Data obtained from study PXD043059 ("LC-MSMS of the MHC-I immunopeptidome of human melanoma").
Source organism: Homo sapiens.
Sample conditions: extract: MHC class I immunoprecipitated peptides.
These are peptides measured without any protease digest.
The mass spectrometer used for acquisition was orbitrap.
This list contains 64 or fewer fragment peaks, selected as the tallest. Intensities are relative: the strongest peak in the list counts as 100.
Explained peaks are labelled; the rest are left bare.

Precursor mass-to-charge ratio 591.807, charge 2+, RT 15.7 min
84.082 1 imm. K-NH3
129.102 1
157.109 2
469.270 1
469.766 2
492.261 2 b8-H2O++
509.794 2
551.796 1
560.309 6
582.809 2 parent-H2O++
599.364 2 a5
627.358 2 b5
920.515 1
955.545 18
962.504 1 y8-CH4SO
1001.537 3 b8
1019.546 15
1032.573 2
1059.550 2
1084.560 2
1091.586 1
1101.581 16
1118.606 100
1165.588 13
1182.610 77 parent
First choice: RVNKEM[+15.9949]ARY
Estimated probability: 0.90
Mods: oxidation on M6; Calculated mass: 1181.5975 Da; Share of listed intensity explained: 33%; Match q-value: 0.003; Protein's organism: Homo sapiens; Measured neutral mass: 1181.599 Da